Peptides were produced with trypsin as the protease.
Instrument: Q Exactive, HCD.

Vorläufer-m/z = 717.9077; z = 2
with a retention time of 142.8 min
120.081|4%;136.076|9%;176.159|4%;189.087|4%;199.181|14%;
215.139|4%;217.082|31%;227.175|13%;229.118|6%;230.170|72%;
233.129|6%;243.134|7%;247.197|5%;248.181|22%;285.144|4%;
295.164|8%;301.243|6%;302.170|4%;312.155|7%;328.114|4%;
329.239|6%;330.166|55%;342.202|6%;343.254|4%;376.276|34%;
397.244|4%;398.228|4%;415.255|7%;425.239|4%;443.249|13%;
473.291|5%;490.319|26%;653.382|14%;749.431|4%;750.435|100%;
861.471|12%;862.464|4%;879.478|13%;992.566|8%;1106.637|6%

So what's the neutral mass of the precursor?
1433.801 Da, the result of (m/z minus 1.00728) times 2.

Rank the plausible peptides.
TDLLLEPYNK[TMT6plex] [99%]

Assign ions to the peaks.
immonium Y: 136.076
a2: 189.087
internal LL-28: 199.181
internal LE-28: 215.139
b2: 217.082
internal LL: 227.175
internal DL: 229.118
intact tag: 230.170
internal LE: 243.134
a3: 302.170
b3-18: 312.155
b3: 330.166
internal DLL: 342.202
y1: 376.276
a4: 415.255
b4-18: 425.239
b4: 443.249
y2-17: 473.291
y2: 490.319
y3: 653.382
y4: 750.435
y5-18: 861.471
y5: 879.478
y6: 992.566

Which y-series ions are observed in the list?
y1, y2, y3, y4, y5 and y6.

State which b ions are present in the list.
b2, b3 and b4.

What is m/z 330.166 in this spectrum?
The identity of the m/z 330.166 peak is b3: the first 3 residues (TDL), charge 1+.

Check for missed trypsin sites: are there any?
It has none.